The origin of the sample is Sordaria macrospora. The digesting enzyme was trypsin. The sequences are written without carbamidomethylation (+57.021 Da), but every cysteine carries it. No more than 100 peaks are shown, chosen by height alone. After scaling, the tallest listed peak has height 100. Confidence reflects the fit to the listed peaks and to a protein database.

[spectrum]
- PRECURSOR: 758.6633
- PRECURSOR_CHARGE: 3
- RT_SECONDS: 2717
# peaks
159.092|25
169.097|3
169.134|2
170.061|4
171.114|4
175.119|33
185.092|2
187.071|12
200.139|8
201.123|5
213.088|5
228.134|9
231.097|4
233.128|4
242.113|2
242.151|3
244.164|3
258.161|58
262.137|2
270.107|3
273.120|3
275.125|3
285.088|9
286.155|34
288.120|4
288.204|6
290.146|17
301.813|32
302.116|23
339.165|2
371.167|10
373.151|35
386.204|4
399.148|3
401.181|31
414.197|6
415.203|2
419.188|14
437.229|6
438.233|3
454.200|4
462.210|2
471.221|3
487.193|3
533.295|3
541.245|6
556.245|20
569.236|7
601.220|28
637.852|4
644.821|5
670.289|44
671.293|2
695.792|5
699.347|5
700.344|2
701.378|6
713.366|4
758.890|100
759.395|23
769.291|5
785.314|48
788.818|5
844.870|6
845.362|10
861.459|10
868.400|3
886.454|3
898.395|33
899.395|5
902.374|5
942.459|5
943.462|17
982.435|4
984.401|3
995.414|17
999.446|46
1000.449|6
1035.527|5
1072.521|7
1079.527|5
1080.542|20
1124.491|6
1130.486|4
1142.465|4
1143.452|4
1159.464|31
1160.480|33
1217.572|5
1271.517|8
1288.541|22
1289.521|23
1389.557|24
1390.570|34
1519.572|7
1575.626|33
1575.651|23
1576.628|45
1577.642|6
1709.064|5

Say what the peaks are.
175.12 y1 +R; 290.15 y2 +D; 419.19 y3 +E; 556.25 y4 +H; 670.29 y5 +N; 785.31 y6 +D; 898.40 y7 +L; 999.45 y8 +T; 1159.46 y9 +C; 1389.56 y11 +TE; 1575.63 y13 +GE; 844.87 y14(2+) +L; 286.16 b2 +VW; 401.18 b3 +D; 699.35 b6 +ANL; 273.12 y2-17; 1142.47 y9-17; 454.20 b4-18; 569.24 b5-17; 984.40 b17-17(2+); 258.16 a2; 171.11 LG internal; 187.07 DA internal; 200.14 NL-28 internal; 213.09 ET-18 internal; 228.13 NL internal; 231.10 ET internal; 270.11 GET-18 internal; 288.12 GET internal; 302.12 WD internal; 373.15 WDA internal; 414.20 DANL internal; 487.19 WDAN internal; 159.09 immonium W; 415.20 DANL internal+i; 671.29 y5+i; 899.40 y7+i; 1000.45 y8+i; 1390.57 y11+i; 1576.63 y13+i; 1577.64 y13+2i

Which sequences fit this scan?
VWDANLGETECTLDNHEDR
Estimated confidence: confident, 99%

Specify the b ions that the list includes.
b2, b3 and b6.

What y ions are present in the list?
y1, y2, y3, y4, y5, y6, y7, y8, y9, y11, y13 and y14.

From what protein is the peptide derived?
U3 small nucleolar RNA-associated protein 13 C-terminal domain-containing protein (SMACR_03096, A0A8S8ZEH7), residues 687 to 705.